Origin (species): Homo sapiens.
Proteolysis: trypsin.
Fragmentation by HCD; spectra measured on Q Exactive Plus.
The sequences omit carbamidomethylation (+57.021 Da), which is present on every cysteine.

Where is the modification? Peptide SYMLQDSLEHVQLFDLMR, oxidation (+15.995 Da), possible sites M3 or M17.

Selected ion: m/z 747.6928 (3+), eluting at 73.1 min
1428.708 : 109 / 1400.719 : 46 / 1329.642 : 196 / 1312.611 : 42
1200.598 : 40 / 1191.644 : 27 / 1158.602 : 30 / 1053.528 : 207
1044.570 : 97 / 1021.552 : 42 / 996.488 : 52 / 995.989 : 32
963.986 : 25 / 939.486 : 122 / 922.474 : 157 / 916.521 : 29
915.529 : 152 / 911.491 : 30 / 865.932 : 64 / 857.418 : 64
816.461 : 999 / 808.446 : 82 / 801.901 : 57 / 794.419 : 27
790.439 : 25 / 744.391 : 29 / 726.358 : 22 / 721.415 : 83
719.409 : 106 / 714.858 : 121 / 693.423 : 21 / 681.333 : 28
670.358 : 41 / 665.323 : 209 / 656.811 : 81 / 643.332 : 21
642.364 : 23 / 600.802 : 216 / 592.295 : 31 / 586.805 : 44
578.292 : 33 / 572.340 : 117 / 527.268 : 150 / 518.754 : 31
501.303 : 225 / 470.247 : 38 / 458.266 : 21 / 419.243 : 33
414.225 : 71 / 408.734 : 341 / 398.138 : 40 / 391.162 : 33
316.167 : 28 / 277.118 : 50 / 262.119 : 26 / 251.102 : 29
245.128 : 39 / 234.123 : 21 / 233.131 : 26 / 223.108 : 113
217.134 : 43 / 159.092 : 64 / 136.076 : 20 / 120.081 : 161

The site is M3, that is, SYM[Oxidation]LQDSLEHVQLFDLMR. On the basis of y13(2+) at 801.901, y14(2+) at 865.932 and y7 at 922.474, the site that fits is M3, not M17.

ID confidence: 0.99
Peak annotations: 120.081 Imm-F, 922.474 y7, 223.108 a2, 865.932 y14(2+), 857.418 y14-NH3(2+), 801.901 y13(2+), 996.488 y16(2+) iso1, 1400.719 y11, 1021.552 y8, 398.138 b3, 419.243 y3, 995.989 y16(2+), 1158.602 y9, 251.102 b2, 744.391 y12(2+), 681.333 y5, 794.419 y6, 963.986 y16-CH4SO(2+), 726.358 parent-CH4SO(3+), 136.076 Imm-Y